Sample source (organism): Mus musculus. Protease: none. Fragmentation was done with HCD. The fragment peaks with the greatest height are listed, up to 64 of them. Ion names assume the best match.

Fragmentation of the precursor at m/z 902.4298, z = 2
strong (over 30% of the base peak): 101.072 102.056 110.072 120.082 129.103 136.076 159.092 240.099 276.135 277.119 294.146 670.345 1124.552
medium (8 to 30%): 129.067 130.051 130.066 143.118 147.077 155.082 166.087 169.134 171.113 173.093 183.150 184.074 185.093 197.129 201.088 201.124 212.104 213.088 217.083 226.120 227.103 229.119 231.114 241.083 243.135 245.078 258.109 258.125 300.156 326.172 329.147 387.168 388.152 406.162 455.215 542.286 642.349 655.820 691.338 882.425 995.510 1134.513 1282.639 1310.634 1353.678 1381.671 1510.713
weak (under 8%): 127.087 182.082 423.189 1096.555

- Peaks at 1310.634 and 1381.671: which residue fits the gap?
  Taking the difference yields 71.037, in agreement with alanine (A), residue mass 71.037.

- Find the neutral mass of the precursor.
  1802.845 Da, where the mass equals 2 times (m/z − 1.00728).

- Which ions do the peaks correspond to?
  166.087 = y1; 294.146 = y2; 423.189 = y3; 1134.513 = y9; 542.286 = b4; 670.345 = b5; 882.425 = b7; 995.510 = b8; 1124.552 = b9; 1310.634 = b10; 655.820 = b10^2; 1381.671 = b11; 691.338 = b11^2; 1510.713 = b12; 276.135 = y2-18; 277.119 = y2-17; 406.162 = y3-17; 642.349 = a5; 1096.555 = a9; 1282.639 = a10; 1353.678 = a11; 173.093 = internal AE-28; 185.093 = internal PD-28; 201.088 = internal AE; 201.124 = internal DI-28; 213.088 = internal PD; 226.120 = internal QP; 229.119 = internal DI; 240.099 = internal EQ-18; 243.135 = internal IE; 258.109 = internal EQ; 258.125 = internal WA; 326.172 = internal PDI; 329.147 = internal AEQ; 387.168 = internal EWA; 455.215 = internal PDIE; 101.072 = imm Q; 102.056 = imm E; 120.082 = imm F; 159.092 = imm W

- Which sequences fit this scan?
  ARQWQPDIEWAEQF
Posterior probability: 0.99
Next best: nothing close